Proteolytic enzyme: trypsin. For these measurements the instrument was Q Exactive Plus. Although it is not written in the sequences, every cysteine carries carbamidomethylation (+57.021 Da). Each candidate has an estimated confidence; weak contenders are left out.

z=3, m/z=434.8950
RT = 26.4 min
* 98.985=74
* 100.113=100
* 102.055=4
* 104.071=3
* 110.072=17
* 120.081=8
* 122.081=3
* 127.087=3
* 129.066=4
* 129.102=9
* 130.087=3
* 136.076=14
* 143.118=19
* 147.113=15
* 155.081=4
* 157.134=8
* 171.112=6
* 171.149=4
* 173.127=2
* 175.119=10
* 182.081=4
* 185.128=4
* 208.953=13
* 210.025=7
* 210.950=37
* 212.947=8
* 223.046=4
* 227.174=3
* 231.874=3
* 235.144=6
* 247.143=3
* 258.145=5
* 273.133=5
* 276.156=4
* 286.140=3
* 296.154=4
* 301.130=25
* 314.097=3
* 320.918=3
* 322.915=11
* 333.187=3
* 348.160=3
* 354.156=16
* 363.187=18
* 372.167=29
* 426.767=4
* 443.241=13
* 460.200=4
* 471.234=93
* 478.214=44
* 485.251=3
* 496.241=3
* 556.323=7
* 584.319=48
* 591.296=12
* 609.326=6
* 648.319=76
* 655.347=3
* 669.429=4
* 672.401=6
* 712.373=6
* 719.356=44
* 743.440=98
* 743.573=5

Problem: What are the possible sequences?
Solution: HYAVLAGIDSEK 99%

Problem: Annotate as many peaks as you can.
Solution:
471.234	b4
648.319	y6
584.319	b5
719.356	y7
478.214	y4
372.167	b3
301.130	b2
143.118	internal-AV-CO
363.187	y3
110.072	imm(H)
354.156	b3-H2O
147.113	y1
136.076	imm(Y)
443.241	a4
591.296	y5
129.102	y1-H2O
157.134	internal-LA-CO
556.323	a5
171.112	internal-AV
712.373	b7
273.133	a2
258.145	y2-H2O
276.156	y2
296.154	y5++
129.066	internal-AG
102.055	imm(E)
460.200	y4-H2O
185.128	internal-LA
286.140	internal-GID
130.087	y1-NH3

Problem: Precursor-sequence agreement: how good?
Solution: By calculation the m/z is 434.8945, which means an error of +1.2 ppm.

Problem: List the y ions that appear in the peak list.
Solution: y1, y2, y3, y4, y5, y6 and y7.

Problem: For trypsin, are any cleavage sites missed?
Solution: None present.